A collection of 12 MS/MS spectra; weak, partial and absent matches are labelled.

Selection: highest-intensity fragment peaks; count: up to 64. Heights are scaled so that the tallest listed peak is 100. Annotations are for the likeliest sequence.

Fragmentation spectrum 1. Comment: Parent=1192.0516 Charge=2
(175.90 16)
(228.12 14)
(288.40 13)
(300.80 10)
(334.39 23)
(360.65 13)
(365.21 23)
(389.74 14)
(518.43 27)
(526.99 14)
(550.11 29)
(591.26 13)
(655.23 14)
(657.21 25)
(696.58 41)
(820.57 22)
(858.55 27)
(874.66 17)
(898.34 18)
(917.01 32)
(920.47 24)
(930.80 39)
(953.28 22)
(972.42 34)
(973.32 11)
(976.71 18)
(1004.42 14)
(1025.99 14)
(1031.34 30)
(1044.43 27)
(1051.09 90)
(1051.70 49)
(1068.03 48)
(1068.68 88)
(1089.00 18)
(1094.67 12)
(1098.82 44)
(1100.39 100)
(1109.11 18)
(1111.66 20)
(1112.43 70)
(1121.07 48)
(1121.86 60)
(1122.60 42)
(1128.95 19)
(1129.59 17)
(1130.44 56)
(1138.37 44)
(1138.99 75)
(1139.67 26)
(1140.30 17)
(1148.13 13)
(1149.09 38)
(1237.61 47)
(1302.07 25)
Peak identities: nothing assigned
Peptide: unassigned
Precursor neutral mass: 2382.089 Da

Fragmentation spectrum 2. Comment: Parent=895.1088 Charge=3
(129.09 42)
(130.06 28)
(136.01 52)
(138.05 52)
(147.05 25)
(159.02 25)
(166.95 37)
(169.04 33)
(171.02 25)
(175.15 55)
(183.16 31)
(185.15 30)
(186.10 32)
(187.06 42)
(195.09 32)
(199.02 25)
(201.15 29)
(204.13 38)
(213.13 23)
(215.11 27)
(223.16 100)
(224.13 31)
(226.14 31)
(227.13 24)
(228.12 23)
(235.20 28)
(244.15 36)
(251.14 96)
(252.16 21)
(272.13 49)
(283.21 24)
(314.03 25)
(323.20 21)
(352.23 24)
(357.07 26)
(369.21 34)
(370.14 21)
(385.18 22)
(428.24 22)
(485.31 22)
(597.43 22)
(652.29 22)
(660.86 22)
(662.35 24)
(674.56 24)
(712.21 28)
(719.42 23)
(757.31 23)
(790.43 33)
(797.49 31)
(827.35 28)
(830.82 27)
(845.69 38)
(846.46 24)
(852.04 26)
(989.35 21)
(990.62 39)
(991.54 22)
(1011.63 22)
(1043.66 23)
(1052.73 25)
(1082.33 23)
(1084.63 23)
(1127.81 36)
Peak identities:
175.15	y1 +R
272.13	y2 +P
369.21	y3 +P
185.15	y3++
283.21	y5++ +PV
662.35	y6 +P
719.42	y7 +G
790.43	y8 +A
990.62	y10 +SI
1127.81	y11 +H
1084.63	y20++
251.14	b2 +HL
352.23	y3-NH3
223.16	a2
991.54	y10 iso1
Peptide: HLPS[+79.9663]PPLTQEM[+15.9949]DLHSIAGPPVPPR picked at isotope +1
Probability correct: 95%
Modified residues: phosphorylation on S4 and oxidation on M11
Monoisotopic mass: 2681.3037 Da
Explained intensity: 31%
Organism: Mus musculus
Precursor neutral mass: 2682.305 Da (M+1 peak)

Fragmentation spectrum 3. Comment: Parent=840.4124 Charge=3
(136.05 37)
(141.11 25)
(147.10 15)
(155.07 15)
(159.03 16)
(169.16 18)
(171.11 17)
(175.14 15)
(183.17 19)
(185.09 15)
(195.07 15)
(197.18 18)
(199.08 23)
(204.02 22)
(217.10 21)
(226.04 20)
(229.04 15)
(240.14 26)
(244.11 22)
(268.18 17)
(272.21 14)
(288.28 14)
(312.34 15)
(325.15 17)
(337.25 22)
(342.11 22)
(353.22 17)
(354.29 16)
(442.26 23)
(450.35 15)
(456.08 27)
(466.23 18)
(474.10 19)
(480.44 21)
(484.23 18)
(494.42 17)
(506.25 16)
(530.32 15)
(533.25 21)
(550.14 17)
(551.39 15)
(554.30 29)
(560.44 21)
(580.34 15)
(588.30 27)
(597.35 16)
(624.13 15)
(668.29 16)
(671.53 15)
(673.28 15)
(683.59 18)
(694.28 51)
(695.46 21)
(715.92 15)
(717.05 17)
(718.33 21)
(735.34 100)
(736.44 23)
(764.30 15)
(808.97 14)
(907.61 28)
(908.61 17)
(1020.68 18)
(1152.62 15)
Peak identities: nothing assigned
Peptide: no confident match
Precursor neutral mass: 2518.215 Da

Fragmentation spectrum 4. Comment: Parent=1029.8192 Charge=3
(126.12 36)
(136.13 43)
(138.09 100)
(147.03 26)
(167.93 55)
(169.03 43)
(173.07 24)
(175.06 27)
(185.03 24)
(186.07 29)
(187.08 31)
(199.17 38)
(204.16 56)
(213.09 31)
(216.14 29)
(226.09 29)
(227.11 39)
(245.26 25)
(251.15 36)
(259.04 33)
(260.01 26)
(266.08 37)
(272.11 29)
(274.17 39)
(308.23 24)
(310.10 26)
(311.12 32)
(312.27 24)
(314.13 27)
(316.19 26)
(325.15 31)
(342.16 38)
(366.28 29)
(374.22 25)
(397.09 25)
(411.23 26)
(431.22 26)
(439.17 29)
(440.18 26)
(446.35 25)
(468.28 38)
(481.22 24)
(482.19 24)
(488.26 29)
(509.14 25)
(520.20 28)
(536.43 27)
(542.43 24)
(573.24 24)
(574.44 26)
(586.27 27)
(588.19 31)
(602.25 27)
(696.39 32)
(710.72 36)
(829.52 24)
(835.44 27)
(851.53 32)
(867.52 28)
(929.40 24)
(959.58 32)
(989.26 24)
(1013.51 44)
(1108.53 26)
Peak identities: nothing assigned
Peptide: unknown
Precursor neutral mass: 3086.436 Da

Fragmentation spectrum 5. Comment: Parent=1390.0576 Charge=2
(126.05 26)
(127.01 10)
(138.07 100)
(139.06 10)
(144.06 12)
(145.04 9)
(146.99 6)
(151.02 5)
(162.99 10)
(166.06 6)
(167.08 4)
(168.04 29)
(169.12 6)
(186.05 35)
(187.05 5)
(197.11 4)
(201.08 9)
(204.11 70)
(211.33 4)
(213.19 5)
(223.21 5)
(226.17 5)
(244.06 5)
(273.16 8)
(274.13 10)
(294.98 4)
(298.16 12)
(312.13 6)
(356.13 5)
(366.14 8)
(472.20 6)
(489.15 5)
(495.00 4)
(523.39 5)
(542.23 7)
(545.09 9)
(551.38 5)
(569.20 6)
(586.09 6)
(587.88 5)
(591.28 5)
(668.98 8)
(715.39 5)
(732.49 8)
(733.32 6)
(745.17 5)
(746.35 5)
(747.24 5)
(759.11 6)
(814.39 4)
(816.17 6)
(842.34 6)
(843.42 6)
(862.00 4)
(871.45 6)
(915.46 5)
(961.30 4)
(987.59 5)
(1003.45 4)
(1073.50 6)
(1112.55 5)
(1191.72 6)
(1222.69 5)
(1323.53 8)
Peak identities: nothing assigned
Peptide: not identified
Precursor neutral mass: 2778.101 Da

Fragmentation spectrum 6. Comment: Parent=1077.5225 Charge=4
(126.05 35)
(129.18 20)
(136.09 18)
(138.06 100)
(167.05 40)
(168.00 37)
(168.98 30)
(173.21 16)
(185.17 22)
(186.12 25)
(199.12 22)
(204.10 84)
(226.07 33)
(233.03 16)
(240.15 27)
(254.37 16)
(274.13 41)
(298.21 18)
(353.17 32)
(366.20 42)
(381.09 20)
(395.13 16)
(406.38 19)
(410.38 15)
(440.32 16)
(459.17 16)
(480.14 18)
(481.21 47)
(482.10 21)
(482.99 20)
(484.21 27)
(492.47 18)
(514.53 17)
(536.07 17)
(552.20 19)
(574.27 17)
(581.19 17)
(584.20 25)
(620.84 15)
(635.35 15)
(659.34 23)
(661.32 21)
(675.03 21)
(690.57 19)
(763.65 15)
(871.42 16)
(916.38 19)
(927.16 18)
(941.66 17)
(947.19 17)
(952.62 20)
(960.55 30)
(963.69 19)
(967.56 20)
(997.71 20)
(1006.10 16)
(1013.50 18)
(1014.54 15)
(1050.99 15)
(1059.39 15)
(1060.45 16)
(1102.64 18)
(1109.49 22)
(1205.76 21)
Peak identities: nothing assigned
Peptide: no confident match
Precursor neutral mass: 4306.061 Da

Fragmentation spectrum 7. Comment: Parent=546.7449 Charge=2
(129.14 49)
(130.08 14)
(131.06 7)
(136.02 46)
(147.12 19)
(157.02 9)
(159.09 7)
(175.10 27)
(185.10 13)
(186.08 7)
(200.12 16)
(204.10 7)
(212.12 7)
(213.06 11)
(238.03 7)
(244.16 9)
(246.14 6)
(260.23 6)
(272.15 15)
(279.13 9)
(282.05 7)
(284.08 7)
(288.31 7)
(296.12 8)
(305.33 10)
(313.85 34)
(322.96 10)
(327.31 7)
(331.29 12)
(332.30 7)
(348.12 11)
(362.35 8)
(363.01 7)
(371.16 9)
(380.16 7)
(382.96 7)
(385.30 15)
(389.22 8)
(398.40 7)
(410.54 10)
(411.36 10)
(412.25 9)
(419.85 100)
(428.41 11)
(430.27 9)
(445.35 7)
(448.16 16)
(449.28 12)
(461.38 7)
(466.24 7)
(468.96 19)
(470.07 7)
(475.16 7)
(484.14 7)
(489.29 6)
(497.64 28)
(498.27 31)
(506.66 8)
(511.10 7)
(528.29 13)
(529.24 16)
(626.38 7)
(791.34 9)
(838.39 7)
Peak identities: nothing assigned
Peptide: none found
Precursor neutral mass: 1091.475 Da

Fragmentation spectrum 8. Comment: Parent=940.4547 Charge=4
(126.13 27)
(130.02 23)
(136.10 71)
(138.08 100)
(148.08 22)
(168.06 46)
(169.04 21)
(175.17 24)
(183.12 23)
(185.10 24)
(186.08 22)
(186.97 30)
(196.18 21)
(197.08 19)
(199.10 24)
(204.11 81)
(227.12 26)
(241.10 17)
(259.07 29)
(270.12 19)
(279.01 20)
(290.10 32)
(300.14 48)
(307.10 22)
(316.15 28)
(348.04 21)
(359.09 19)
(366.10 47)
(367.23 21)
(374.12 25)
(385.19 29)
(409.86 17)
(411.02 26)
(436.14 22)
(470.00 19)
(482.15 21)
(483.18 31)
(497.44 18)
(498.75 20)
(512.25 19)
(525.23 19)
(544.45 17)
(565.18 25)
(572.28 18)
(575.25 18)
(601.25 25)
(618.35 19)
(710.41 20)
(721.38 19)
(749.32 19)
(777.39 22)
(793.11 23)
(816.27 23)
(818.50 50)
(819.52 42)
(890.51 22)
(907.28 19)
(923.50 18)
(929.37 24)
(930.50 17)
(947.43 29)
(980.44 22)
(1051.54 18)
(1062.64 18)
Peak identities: nothing assigned
Peptide: not identified
Precursor neutral mass: 3757.790 Da

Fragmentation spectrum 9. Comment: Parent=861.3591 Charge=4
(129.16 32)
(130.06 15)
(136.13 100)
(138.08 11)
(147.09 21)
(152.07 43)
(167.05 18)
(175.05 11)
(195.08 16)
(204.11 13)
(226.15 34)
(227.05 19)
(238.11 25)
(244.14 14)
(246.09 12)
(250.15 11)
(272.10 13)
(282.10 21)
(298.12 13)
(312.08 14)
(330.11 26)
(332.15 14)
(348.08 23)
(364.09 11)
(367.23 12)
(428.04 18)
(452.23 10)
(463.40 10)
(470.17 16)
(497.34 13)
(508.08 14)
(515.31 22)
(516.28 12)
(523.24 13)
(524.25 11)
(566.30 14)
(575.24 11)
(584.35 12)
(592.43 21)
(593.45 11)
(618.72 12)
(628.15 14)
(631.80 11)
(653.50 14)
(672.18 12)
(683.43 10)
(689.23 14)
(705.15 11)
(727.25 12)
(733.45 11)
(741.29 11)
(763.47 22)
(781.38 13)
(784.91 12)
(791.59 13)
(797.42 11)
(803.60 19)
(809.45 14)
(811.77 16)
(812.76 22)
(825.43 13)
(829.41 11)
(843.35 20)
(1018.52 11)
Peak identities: nothing assigned
Peptide: unassigned
Precursor neutral mass: 3441.407 Da

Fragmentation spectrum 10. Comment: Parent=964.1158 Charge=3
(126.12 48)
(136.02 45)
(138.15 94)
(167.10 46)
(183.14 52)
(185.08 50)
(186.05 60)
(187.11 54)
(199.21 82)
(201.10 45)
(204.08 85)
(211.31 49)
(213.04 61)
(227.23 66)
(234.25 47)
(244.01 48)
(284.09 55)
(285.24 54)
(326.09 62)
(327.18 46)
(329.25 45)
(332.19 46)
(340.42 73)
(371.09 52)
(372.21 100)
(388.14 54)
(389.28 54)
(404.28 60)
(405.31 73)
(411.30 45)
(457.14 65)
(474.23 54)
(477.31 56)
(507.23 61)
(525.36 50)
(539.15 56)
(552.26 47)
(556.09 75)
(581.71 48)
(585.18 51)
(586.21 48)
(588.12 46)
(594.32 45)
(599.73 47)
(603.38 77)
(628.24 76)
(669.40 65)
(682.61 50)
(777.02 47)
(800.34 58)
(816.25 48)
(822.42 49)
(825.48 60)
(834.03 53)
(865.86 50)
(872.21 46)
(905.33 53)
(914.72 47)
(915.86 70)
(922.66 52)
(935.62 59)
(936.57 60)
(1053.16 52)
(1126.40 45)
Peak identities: nothing assigned
Peptide: no confident match
Precursor neutral mass: 2889.326 Da

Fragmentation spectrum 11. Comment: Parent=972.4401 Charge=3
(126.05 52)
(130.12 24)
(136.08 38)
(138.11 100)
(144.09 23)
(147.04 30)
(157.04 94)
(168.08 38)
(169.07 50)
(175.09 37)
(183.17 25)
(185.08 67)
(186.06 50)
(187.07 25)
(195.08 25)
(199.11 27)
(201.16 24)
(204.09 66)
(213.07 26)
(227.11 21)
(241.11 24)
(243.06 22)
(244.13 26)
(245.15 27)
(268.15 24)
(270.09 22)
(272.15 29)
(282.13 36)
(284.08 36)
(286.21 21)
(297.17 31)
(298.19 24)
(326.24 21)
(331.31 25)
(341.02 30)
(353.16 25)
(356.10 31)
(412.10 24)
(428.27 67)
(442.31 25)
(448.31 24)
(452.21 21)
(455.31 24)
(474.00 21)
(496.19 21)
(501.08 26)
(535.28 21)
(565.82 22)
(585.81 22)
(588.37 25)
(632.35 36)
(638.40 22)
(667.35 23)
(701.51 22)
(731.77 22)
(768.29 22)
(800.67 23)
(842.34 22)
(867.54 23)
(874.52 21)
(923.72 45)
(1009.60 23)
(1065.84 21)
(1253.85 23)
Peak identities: nothing assigned
Peptide: unidentified
Precursor neutral mass: 2914.298 Da

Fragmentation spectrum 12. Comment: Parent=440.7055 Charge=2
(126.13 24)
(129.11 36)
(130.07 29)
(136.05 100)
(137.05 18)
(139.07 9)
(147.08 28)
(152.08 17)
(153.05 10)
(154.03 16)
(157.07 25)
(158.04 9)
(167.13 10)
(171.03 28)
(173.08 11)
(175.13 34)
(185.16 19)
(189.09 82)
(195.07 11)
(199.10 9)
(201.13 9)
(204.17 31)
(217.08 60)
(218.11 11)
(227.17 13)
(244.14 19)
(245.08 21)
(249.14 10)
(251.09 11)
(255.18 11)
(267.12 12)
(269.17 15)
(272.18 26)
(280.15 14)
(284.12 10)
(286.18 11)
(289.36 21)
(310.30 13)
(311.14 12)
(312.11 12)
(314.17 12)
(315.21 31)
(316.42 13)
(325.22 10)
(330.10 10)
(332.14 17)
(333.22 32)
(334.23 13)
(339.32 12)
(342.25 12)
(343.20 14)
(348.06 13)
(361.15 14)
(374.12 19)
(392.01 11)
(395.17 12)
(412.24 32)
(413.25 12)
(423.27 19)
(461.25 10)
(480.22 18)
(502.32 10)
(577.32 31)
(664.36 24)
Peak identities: nothing assigned
Peptide: unidentified
Precursor neutral mass: 879.396 Da

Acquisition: Taxonomy: Mus musculus. MS/MS acquired on Orbitrap Fusion Lumos. MS2 resolution: low (0.5 m/z tolerance).